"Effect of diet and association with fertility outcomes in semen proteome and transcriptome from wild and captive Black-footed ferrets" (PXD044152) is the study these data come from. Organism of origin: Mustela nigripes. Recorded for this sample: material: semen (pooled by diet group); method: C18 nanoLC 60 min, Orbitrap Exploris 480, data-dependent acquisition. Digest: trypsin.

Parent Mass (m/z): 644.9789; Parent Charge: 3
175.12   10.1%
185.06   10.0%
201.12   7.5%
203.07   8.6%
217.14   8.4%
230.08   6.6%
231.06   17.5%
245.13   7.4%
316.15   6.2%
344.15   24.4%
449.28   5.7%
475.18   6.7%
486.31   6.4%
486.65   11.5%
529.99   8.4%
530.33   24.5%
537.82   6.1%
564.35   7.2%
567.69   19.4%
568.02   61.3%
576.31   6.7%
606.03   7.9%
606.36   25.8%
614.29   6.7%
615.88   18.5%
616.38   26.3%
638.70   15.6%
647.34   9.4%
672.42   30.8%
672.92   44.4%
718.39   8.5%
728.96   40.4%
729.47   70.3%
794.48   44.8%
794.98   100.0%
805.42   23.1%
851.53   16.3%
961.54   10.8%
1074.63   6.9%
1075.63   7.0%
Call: HVVIAC(+57.02)EGDPQLPVHFD
Reliability: weak, 60%
Could also be: none found
Observed mass: 1931.915 Da
Peak identities:
449.28  b4
614.29  y5